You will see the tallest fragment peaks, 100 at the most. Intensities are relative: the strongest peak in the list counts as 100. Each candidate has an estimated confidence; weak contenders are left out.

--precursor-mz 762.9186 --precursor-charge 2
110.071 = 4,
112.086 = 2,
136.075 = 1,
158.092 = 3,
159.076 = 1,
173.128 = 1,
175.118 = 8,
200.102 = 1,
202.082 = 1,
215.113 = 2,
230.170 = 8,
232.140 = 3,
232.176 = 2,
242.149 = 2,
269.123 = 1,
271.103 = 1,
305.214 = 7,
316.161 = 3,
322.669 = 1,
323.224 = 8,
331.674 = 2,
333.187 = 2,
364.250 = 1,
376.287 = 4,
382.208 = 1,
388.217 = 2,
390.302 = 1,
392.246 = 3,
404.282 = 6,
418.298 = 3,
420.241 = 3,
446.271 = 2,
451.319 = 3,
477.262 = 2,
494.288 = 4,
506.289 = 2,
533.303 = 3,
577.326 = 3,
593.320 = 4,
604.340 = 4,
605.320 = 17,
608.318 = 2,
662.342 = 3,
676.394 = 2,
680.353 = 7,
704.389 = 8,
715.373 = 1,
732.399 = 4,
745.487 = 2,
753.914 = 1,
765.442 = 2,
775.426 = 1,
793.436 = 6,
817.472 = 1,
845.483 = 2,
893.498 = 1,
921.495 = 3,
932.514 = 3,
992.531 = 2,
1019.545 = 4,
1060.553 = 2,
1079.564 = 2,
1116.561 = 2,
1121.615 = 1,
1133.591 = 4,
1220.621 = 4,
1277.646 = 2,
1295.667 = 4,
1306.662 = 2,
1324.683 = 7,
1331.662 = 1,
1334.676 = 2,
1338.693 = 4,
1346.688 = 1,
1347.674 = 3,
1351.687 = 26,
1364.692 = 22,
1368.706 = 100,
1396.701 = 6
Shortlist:
* [+304.2071]-SNSSLQASLTGR - 0.99
Molecular formula: C56[13C]7H110N18[15N]2O23; Mass error: -0.1 ppm; Backbone bonds with an ion: 11 of 11; Protein match: Transmembrane protein 214 (Tmem214, Q8BM55)
Annotation:
mz,ion
175.118,y1
680.353,b4
305.214,tag ion
793.436,b5
604.340,y6
1019.545,y10
593.320,b3
732.399,y7
1133.591,y11
921.495,b6
662.342,b4-H2O
533.303,y5
232.140,y2
932.514,y9
158.092,y1-NH3
392.246,b1
316.161,y3-NH3
333.187,y3
446.271,y4
215.113,y2-NH3
506.289,b2
765.442,a5
1116.561,y11-NH3
992.531,b7
112.086,R-NH3 immonium
1079.564,b8
845.483,y8
753.914,prec-H2O++
775.426,b5-H2O
893.498,a6
364.250,a1
715.373,y7-NH3

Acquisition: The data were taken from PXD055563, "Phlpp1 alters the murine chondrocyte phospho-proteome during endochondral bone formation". organism=Mus musculus. Protease: trypsin. Data were collected on Orbitrap Fusion Lumos.